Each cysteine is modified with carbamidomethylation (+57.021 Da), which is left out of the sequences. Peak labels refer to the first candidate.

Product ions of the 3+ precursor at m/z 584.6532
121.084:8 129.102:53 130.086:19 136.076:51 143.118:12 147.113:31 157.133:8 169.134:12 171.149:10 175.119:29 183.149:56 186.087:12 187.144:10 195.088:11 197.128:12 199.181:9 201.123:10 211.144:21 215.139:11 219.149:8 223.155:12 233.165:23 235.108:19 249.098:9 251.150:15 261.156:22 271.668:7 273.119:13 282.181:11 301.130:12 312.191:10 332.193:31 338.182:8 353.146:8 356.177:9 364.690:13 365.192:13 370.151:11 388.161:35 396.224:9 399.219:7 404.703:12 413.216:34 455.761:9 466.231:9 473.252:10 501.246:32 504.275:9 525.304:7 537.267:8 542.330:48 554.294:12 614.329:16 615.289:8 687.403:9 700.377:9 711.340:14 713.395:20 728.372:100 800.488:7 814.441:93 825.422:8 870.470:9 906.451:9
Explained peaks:
* 147.113 = y1 +K
* 261.156 = y2 +N
* 332.193 = y3 +A
* 542.330 = y5 +PI
* 271.668 = y5++
* 713.395 = y7 +GN
* 814.441 = y8 +T
* 388.161 = b3 +YSH
* 501.246 = b4 +I
* 614.329 = b5 +I
* 728.372 = b6 +N
* 364.690 = b6++
* 825.422 = b7 +P
* 413.216 = b7++
* 129.102 = y1-H2O
* 130.086 = y1-NH3
* 525.304 = y5-NH3
* 504.275 = y10-NH3++
* 370.151 = b3-H2O
* 711.340 = b6-NH3
* 356.177 = b6-NH3++
* 404.703 = b7-NH3++
* 473.252 = a4
* 700.377 = a6
* 183.149 = int. PI-CO
* 186.087 = int. AN
* 187.144 = int. IT-CO
* 197.128 = int. IT-H2O
* 211.144 = int. PI
* 215.139 = int. IT
* 223.155 = int. HI-CO
* 251.150 = int. HI
* 273.119 = int. TGN
* 282.181 = int. PIA
* 312.191 = int. PIT
* 338.182 = int. SHI
* 396.224 = int. NPIA
* 136.076 = immonium Y
Top hit: YSHIINPITGNPIANK 99%
Mods: none
Theoretical neutral mass: 1750.9366 Da
Precursor mass error: +0.7 ppm
Backbone bonds with an ion: 11 of 15
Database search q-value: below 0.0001
Protein match: FAD:protein FMN transferase (VSAL_I0955, B6EIC9)
Protein positions: 267-282
Species: Aliivibrio salmonicida
Residues the ladder does not order: Y1-H3, G10-N11, P12-I13

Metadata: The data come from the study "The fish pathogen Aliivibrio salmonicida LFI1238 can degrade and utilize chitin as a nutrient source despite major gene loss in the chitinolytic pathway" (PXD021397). Source organism: Aliivibrio salmonicida LFI1238. Cultures in minimal medium with 1% beta-chitin harvested at mid-exponential phase; supernatant, pellet and chitin-bound fractions; BugBuster lysis, TCA precipitation, short SDS-gel cleanup, in-gel trypsin digestion, C18 ZipTip; label-free LC-MS/MS on Q Exactive. Sample details: strain: LFI1238; medium: minimal medium with 1% beta-chitin as sole carbon source; time: mid-exponential phase. Digestion: trypsin. The mass spectrometer used was Q Exactive, with HCD as the fragmentation method.